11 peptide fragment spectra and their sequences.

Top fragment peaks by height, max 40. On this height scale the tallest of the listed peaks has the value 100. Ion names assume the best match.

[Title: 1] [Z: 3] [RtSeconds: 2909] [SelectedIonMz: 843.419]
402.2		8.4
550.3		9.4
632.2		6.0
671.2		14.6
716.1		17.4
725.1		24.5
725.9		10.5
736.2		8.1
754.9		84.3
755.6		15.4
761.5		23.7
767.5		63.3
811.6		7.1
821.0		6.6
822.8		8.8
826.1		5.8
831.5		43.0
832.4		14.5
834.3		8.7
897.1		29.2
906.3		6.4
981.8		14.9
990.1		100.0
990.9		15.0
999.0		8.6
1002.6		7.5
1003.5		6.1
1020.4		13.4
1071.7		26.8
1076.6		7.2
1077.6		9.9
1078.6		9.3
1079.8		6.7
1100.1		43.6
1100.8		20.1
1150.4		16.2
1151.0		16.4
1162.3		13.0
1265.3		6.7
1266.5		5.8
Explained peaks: 632.2 y5, 671.2 y12²⁺, 754.9 y14²⁺, 811.6 y15²⁺, 897.1 y17²⁺, 990.1 y18²⁺, 1071.7 y19²⁺, 1100.1 y20²⁺, 1151.0 y21²⁺, 767.5 y21³⁺, 550.3 b5, 736.2 b6, 1020.4 b9, 1077.6 y9-H2O, 1002.6 b9-H2O
Suggested sequence: DLTGYWNGLPAGSTHNIVINEEK
Assignment confidence: high, 90%
Alternatives: none in contention
Modifications: none; Calculated mass: 2527.2343 Da; Order not fixed by the main ion series: D1-L2, N7-G8, P10-A11, G12-V18, I19-K23

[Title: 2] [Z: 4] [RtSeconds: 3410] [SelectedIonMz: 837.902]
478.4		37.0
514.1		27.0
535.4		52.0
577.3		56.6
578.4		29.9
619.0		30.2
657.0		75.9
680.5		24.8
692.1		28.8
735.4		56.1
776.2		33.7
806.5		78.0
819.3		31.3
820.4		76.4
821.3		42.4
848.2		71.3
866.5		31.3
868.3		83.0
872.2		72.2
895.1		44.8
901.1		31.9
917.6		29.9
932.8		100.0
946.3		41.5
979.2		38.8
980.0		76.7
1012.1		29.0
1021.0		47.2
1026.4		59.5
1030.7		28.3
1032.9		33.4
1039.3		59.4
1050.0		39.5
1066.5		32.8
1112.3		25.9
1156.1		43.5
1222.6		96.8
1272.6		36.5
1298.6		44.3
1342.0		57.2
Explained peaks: 535.4 y4, 735.4 y6, 806.5 y7, 1298.6 y11, 872.2 y15²⁺, 979.2 y17²⁺, 868.3 b17²⁺, 917.6 b18²⁺, 946.3 b19²⁺, 1026.4 b20²⁺, 1222.6 b23²⁺, 1272.6 b24²⁺
Suggested sequence: LADLPAGAIASHQFVNEVGC[+57.0215]YDDVASIDWSK
Assignment confidence: high, 90%
Alternatives: none in contention
Modifications: carbamidomethylation on C20; Calculated mass: 3347.5769 Da; Order not fixed by the main ion series: L1-F14, V15-N16, Y21-D23, S26-I27, D28-K31

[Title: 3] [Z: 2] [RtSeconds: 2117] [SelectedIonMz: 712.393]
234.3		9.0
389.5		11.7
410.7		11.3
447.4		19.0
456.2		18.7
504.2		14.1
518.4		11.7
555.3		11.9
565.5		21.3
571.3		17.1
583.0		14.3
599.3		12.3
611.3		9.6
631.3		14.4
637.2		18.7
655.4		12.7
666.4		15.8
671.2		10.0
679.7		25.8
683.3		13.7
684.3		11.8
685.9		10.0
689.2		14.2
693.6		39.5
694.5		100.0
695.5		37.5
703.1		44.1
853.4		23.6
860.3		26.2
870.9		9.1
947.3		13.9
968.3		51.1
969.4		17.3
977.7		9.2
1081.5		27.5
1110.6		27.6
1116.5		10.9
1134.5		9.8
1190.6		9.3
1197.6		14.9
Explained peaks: 234.3 y2, 447.4 y4, 518.4 y5, 631.3 y6, 860.3 y8, 947.3 y9, 1110.6 y10, 1197.6 y11, 599.3 y11²⁺, 1190.6 b11, 703.1 parent-H2O²⁺
Suggested sequence: LLSYSTQLANVSK
Assignment confidence: very high, 99%
Alternatives: none in contention
Modifications: none; Calculated mass: 1422.7718 Da; Order not fixed by the main ion series: T6-Q7, N10-V11, S12-K13

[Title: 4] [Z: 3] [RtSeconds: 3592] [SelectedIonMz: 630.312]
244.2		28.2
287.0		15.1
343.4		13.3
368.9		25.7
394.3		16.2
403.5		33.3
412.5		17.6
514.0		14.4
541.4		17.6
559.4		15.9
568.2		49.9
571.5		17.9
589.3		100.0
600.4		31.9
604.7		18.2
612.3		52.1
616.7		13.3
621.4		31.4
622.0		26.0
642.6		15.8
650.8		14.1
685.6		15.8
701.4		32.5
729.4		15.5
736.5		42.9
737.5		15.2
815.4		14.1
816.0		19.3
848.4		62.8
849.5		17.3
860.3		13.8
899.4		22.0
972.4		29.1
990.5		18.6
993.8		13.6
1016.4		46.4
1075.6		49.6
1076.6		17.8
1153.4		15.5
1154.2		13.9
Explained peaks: 403.5 y3, 589.3 y4, 736.5 y5, 368.9 y5²⁺, 899.4 y6, 990.5 b11, 1153.4 b12, 650.8 b13²⁺, 568.2 b12-H2O²⁺, 737.5 y5 M+1, 1154.2 b12 M+1
Suggested sequence: TGAAASGYPITYFWDIR
Assignment confidence: high, 90%
Alternatives: none in contention
Modifications: none; Calculated mass: 1887.9155 Da; Order not fixed by the main ion series: T1-T11, D15-R17

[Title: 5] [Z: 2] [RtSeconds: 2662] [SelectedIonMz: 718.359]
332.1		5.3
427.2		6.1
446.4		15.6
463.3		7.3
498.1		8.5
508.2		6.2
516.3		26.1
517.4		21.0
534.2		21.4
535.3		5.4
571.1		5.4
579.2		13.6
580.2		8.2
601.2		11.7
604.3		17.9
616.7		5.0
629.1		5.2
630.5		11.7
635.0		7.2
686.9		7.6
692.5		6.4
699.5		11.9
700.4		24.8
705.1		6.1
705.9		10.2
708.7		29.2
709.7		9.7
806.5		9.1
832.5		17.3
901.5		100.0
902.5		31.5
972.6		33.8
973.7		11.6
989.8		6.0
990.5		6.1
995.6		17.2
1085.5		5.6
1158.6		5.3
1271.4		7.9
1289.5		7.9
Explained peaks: 446.4 y4, 630.5 y6, 832.5 y8, 995.6 y9, 604.3 b5, 806.5 b7, 990.5 b9, 1289.5 b12, 571.1 y10-H2O²⁺, 901.5 b8-H2O, 972.6 b9-H2O, 902.5 b8-H2O M+1, 973.7 b9-H2O M+1
Suggested sequence: GGYYYTTIADAIK
Assignment confidence: very high, 99%
Alternatives: none in contention
Modifications: none; Calculated mass: 1434.7031 Da; Order not fixed by the main ion series: G1-Y4, I8-A9, D10-I12

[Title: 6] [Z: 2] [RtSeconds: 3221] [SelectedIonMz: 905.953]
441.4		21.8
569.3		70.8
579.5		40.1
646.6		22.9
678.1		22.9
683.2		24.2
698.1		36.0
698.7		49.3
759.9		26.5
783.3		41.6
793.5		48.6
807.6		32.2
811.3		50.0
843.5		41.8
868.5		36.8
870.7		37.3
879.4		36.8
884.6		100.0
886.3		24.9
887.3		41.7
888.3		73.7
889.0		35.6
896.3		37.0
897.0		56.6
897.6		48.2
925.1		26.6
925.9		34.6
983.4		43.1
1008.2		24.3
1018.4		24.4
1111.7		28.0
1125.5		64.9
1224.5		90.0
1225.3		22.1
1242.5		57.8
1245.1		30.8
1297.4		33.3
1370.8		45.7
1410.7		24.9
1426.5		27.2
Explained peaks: 441.4 y3, 569.3 y4, 698.1 y5, 811.3 y6, 1125.5 y9, 1224.5 y10, 1426.5 y12, 886.3 b9, 1242.5 b12, 1370.8 b13, 897.0 parent-H2O²⁺
Suggested sequence: GIDVSDVSINLEQFM[+15.9949]K
Assignment confidence: high, 90%
Alternatives: none in contention
Modifications: oxidation on M15; Calculated mass: 1809.8819 Da; Order not fixed by the main ion series: G1-V4, S5-D6, S8-I9, F14-K16

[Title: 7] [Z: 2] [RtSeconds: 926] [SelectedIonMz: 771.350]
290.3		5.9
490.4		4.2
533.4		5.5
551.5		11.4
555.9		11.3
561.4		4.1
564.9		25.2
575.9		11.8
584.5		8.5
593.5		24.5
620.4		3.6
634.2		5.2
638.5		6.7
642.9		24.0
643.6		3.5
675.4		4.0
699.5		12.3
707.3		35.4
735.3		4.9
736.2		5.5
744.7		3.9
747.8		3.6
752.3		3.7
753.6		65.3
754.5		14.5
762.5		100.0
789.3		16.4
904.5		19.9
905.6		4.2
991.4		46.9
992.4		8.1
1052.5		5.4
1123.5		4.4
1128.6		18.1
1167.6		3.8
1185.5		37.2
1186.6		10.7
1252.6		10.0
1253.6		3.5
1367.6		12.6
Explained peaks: 290.3 y2, 490.4 y4, 561.4 y5, 675.4 y6, 789.3 y7, 904.5 y8, 991.4 y9, 1128.6 y10, 564.9 y10²⁺, 1185.5 y11, 593.5 y11²⁺, 642.9 y12²⁺, 699.5 y13²⁺, 551.5 b6, 638.5 b7, 753.6 b8, 1052.5 b11, 1123.5 b12, 1252.6 b13, 1367.6 b14, 555.9 y10-H2O²⁺, 1167.6 y11-H2O, 584.5 y11-H2O²⁺, 533.4 b6-H2O, 620.4 b7-H2O, 735.3 b8-H2O, 762.5 parent-H2O²⁺, 754.5 b8 M+1, 905.6 y8 M+1, 992.4 y9 M+1, 1186.6 y11 M+1, 1253.6 b13 M+1
Suggested sequence: GSLVGHSDNNAAEDR
Assignment confidence: very high, 99%
Alternatives: none in contention
Modifications: none; Calculated mass: 1540.6866 Da; Order not fixed by the main ion series: G1-S2

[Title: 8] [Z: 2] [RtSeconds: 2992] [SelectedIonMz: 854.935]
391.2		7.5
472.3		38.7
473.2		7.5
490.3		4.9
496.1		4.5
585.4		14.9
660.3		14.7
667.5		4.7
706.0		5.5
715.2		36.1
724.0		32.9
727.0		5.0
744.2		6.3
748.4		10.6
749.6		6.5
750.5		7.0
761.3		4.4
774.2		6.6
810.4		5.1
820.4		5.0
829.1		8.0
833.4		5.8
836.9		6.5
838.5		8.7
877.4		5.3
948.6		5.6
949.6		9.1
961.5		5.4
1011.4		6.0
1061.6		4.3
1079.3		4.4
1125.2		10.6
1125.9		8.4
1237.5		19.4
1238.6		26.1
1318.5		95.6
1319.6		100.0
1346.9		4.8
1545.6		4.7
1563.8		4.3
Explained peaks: 472.3 y4, 585.4 y5, 748.4 y6, 877.4 y7, 948.6 y8, 1061.6 y9, 1318.5 y11, 660.3 y11²⁺, 724.0 y12²⁺, 391.2 b3, 761.3 b6, 961.5 b8, 1237.5 b10, 744.2 b6-NH3, 1545.6 b13-NH3, 473.2 y4 M+1, 749.6 y6 M+1
Suggested sequence: VYQPC[+57.0215]LAEYLPEVK
Assignment confidence: very high, 99%
Alternatives: none in contention
Modifications: carbamidomethylation on C5; Calculated mass: 1707.8542 Da; Order not fixed by the main ion series: V1-Y2, P4-C5, P11-K14

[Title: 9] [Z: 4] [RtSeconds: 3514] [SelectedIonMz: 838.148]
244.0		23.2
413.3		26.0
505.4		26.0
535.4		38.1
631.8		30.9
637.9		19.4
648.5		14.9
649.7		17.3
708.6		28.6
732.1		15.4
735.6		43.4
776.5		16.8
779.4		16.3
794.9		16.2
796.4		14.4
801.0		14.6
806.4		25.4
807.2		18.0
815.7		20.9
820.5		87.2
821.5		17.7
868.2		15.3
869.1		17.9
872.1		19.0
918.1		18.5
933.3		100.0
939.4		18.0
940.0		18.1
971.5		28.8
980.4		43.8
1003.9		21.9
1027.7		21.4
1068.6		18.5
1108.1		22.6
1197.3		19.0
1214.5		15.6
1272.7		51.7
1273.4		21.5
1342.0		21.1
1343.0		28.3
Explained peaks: 535.4 y4, 648.5 y5, 735.6 y6, 806.4 y7, 413.3 b4, 980.4 b11, 918.1 b18²⁺, 1272.7 b24²⁺, 1108.1 b21²⁺ or y19-H2O²⁺
Suggested sequence: LADLPAGAIASHEFVNEVGC[+57.0215]YDDVASIDWSK
Assignment confidence: high, 90%
Alternatives: none in contention
Modifications: carbamidomethylation on C20; Calculated mass: 3348.5609 Da; Protein match: DUF7907 domain-containing protein (HYQ45_007955, A0A8I2ZP84); Species: Verticillium longisporum; Order not fixed by the main ion series: L1-L4, P5-S11, H12-V18, G19-V24, D28-K31

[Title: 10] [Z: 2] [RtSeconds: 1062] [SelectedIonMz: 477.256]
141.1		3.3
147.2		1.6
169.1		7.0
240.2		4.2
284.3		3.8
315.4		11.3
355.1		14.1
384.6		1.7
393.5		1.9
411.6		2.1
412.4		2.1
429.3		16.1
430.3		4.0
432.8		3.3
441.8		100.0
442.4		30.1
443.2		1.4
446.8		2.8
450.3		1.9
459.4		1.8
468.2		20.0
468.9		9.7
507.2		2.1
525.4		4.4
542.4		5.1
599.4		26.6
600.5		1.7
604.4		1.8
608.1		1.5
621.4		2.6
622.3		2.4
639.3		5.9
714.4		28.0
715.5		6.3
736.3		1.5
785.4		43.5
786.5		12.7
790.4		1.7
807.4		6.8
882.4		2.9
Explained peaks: 147.2 y1, 315.4 y3, 429.3 y4, 542.4 y5, 599.4 y6, 714.4 y7, 785.4 y8, 882.4 y9, 441.8 y9²⁺, 169.1 b2, 240.2 b3, 355.1 b4, 639.3 b7, 807.4 b9, 432.8 y9-H2O²⁺, 507.2 b6-H2O, 621.4 b7-H2O, 790.4 b9-NH3, 141.1 a2, 468.2 parent-H2O²⁺, 430.3 y4 M+1, 600.5 y6 M+1, 715.5 y7 M+1, 786.5 y8 M+1
Suggested sequence: APADGINPAK
Assignment confidence: very high, 99%
Alternatives: none in contention
Modifications: none; Calculated mass: 952.4978 Da; Order not fixed by the main ion series: P8-A9

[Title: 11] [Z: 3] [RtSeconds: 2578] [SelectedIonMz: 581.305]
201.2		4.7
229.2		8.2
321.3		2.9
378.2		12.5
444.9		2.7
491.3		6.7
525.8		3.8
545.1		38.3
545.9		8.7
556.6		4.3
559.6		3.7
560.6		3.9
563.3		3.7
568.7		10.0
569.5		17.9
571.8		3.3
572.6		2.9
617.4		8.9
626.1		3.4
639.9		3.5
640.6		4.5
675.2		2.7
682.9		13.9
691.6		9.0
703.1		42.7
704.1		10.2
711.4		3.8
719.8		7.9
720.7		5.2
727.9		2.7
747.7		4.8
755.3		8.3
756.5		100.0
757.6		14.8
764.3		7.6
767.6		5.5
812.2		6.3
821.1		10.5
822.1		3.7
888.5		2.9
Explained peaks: 321.3 y3, 378.2 y4, 491.3 y5, 691.6 y7, 545.1 y10²⁺, 764.3 y15²⁺, 888.5 b9, 444.9 b9²⁺, 682.9 b13²⁺, 711.4 b14²⁺, 617.4 b12-H2O²⁺, 755.3 b15²⁺ or y15-H2O²⁺
Suggested sequence: LTASSPPYAYSLLGSSK
Assignment confidence: high, 90%
Alternatives: none in contention
Modifications: none; Calculated mass: 1740.8934 Da; Order not fixed by the main ion series: L1-T2, A3-P7, Y8-A9, S11-L12, S15-K17

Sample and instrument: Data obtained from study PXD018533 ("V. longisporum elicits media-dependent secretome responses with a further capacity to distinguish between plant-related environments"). The sample under study is from Verticillium longisporum. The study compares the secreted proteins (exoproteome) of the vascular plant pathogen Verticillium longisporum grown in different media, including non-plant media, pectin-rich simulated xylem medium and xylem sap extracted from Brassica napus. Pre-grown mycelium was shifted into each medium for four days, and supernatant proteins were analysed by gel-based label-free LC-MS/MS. Recorded for this sample: strain: Vl43; material: culture supernatant (exoproteome); medium: simulated xylem medium; time: 4 days in test medium after 4 days pre-culture. Enzymatic digestion was performed using trypsin. Mass spectrometer: LTQ Orbitrap Velos. Fragmentation method: CID. Low-resolution MS/MS; allow 0.5 m/z on fragment masses.